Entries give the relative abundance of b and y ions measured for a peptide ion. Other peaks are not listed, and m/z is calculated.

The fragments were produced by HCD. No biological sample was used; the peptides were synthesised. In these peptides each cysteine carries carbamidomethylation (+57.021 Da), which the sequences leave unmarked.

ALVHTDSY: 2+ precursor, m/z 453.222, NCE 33
(182.081;100) (y1+)
(185.128;19) (b2+)
(269.113;19) (y2+)
(421.256;15) (b4+)
(485.188;2) (y4+)
(522.303;8) (b5+)
(622.247;16) (y5+)
(637.330;24) (b6+)
(721.315;16) (y6+)
(724.362;16) (b7+)
(834.399;4) (y7+)

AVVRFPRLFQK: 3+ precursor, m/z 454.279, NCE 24
(147.113;17) (y1+)
(171.113;7) (b2+)
(275.171;1) (y2+)
(413.756;5) (b7++)
(468.277;2) (y7++)
(470.298;4) (b8++)
(535.324;2) (y4+)
(543.832;28) (b9++)
(595.861;13) (y9++)
(607.861;100) (b10++)
(645.396;3) (y10++)

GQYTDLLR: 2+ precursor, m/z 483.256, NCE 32
(175.119;13) (y1+)
(186.087;38) (b2+)
(288.203;8) (y2+)
(349.151;3) (b3+)
(401.287;25) (y3+)
(516.314;24) (y4+)
(617.362;55) (y5+)
(780.425;100) (y6+)

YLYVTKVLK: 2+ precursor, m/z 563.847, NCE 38
(147.113;28) (y1+)
(260.197;34) (y2+)
(277.155;100) (b2+)
(359.265;38) (y3+)
(425.773;7) (y7++)
(440.218;14) (b3+)
(487.360;24) (y4+)
(588.408;69) (y5+)
(687.476;52) (y6+)
(850.540;69) (y7+)
(963.624;10) (y8+)

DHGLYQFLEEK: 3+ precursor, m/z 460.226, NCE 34
(147.113;63) (y1+)
(212.103;2) (b4++)
(253.093;38) (b2+)
(259.645;5) (y4++)
(276.155;41) (y2+)
(293.635;2) (b5++)
(310.115;68) (b3+)
(333.179;3) (y5++)
(357.664;2) (b6++)
(405.198;37) (y3+)
(423.199;100) (b4+)
(518.282;56) (y4+)
(586.262;51) (b5+)
(665.350;48) (y5+)
(714.321;17) (b6+)
(793.409;3) (y6+)
(861.389;4) (b7+)

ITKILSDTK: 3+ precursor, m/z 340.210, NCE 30
(147.113;22) (y1+)
(215.139;4) (b2+)
(248.160;100) (y2+)
(343.234;27) (b3+)
(363.187;14) (y3+)
(402.745;9) (y7++)
(450.219;49) (y4+)
(453.269;6) (y8++)
(456.318;10) (b4+)
(563.304;56) (y5+)
(676.388;89) (y6+)

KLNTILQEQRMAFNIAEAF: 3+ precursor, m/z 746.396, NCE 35
(166.086;100) (y1+)
(237.123;40) (y2+)
(242.186;4) (b2+)
(356.229;3) (b3+)
(366.166;2) (y3+)
(437.203;1) (y4+)
(457.277;3) (b4+)
(550.287;1) (y5+)
(570.361;9) (b5+)
(612.857;4) (b10++)
(678.377;5) (b11++)
(683.445;5) (b6+)
(713.895;20) (b12++)
(787.430;24) (b13++)
(811.504;3) (b7+)
(844.451;95) (b14++)
(900.993;18) (b15++)
(936.512;11) (b16++)
(940.546;2) (b8+)
(1001.033;6) (b17++)

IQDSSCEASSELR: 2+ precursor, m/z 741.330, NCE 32
(175.119;12) (y1+)
(242.150;37) (b2+)
(288.203;17) (y2+)
(357.177;15) (b3+)
(417.246;5) (y3+)
(444.209;3) (b4+)
(504.278;9) (y4+)
(591.310;26) (y5+)
(662.347;33) (y6+)
(791.389;21) (y7+)
(951.420;22) (y8+)
(1038.452;28) (y9+)
(1125.484;33) (y10+)
(1240.511;100) (y11+)

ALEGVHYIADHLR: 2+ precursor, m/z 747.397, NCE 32
(175.119;25) (y1+)
(185.128;31) (b2+)
(288.203;5) (y2+)
(314.171;4) (b3+)
(371.193;22) (b4+)
(425.262;86) (y3+)
(444.240;2) (y7++)
(470.261;9) (b5+)
(512.770;80) (y8++)
(535.269;1) (b10++)
(540.289;11) (y4+)
(562.304;15) (y9++)
(590.815;32) (y10++)
(603.799;2) (b11++)
(607.320;28) (b6+)
(611.326;35) (y5+)
(655.336;28) (y11++)
(660.341;2) (b12++)
(711.878;14) (y12++)
(724.410;63) (y6+)
(770.383;21) (b7+)
(883.467;10) (b8+)
(887.473;100) (y7+)
(954.504;4) (b9+)
(1024.532;97) (y8+)
(1069.531;20) (b10+)
(1123.601;7) (y9+)
(1180.622;18) (y10+)
(1206.590;2) (b11+)
(1309.665;14) (y11+)
(1319.674;3) (b12+)

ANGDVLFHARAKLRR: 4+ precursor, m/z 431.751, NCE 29
(175.119;32) (y1+)
(186.087;16) (b2+)
(336.549;8) (y8+++)
(385.572;32) (y9+++)
(423.267;76) (y10+++)
(435.791;5) (y7++)
(456.290;68) (y11+++)
(494.632;18) (y12+++)
(504.320;16) (y8++)
(513.639;100) (y13+++)
(551.653;24) (y14+++)
(577.854;34) (y9++)
(634.397;24) (y10++)
(683.931;5) (y11++)

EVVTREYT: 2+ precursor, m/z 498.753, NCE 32
(120.066;23) (y1+)
(229.118;17) (b2+)
(283.129;4) (y2+)
(384.698;3) (y6++)
(568.273;17) (y4+)
(585.336;2) (b5+)
(669.320;76) (y5+)
(714.378;5) (b6+)
(768.389;100) (y6+)
(867.457;4) (y7+)
(877.441;5) (b7+)

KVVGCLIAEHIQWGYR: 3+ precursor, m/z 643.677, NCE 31
(175.119;8) (y1+)
(228.171;14) (b2+)
(327.239;9) (b3+)
(338.182;2) (y2+)
(395.204;16) (y3+)
(480.246;20) (y7++)
(544.291;5) (b5+)
(544.767;3) (y8++)
(554.303;30) (b10++)
(580.286;16) (y9++)
(581.283;32) (y4+)
(610.845;5) (b11++)
(636.828;14) (y10++)
(657.375;9) (b6+)
(674.874;5) (b12++)
(693.370;12) (y11++)
(709.342;63) (y5+)
(767.914;1) (b13++)
(770.459;8) (b7+)
(773.385;14) (y12++)
(796.424;2) (b14++)
(801.896;61) (y13++)
(822.426;48) (y6+)
(841.496;6) (b8+)
(851.430;100) (y14++)
(900.964;29) (y15++)
(959.485;40) (y7+)
(970.539;21) (b9+)
(1088.527;26) (y8+)
(1107.598;5) (b10+)
(1159.564;56) (y9+)
(1272.648;18) (y10+)
(1385.732;2) (y11+)